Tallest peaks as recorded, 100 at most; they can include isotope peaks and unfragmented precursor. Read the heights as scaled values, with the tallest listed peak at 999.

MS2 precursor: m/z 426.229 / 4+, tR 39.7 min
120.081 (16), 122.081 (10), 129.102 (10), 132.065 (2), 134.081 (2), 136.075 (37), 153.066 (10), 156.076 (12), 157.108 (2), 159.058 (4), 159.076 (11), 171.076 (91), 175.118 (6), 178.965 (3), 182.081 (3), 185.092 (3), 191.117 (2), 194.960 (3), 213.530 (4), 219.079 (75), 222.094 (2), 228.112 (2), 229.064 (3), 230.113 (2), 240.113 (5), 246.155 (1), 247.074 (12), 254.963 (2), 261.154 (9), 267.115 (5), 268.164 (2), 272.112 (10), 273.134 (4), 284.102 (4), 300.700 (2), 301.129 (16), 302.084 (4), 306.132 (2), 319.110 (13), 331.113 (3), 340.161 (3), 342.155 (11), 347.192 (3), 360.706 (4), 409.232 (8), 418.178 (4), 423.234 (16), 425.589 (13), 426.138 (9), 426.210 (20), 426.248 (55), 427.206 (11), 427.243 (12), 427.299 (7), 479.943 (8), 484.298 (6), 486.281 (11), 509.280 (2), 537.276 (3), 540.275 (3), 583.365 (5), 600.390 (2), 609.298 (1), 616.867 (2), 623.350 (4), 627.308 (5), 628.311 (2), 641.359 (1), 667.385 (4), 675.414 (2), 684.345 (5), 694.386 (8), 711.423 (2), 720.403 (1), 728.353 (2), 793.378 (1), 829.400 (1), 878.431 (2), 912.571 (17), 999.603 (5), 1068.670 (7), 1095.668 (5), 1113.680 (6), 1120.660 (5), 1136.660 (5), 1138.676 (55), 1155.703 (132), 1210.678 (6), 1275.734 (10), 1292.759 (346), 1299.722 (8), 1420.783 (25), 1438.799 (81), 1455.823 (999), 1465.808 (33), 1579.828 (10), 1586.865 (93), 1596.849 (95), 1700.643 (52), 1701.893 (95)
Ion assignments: {"175.118": "y1", "246.155": "y2", "600.390": "y5", "300.700": "y5 2+", "912.571": "y8", "1068.670": "y9", "1155.703": "y10", "1292.759": "y11", "1455.823": "y12", "1586.865": "y13", "247.074": "b2", "157.108": "y1-H2O", "484.298": "y4-NH3", "583.365": "y5-NH3", "711.423": "y6-NH3", "1138.676": "y10-NH3", "1275.734": "y11-NH3", "1438.799": "y12-NH3", "229.064": "b2-H2O", "219.079": "a2", "1701.893": "parent", "273.134": "internal YH-CO", "301.129": "internal YH", "136.075": "immonium Y"}
Peptide call: DMYHSRALQVVRAR (90%)
PTMs: none | Theoretical neutral mass: 1700.8893 Da | Matched intensity: 73% | Bonds covered: 9 of 13 | Protein: Cystatin-C (CST3, P01034) | Location: 66-79 | Taxon: Homo sapiens | Order taken from the database: A7-Q9, V10-R12

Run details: The study's record names Homo sapiens and Human immunodeficiency virus 1. Conditions of this sample: strain: CD4.221-C*12:02; material: B lymphoblastoid cells; treatment: HIV-1 NL4-3 infection; genotype: virus wild type; time: 3 days post infection; extract: HLA class I peptides (W6/32 immunoprecipitation); fraction: even fraction pool. Sample preparation did not include digestion with a protease. Recorded on Q Exactive HF.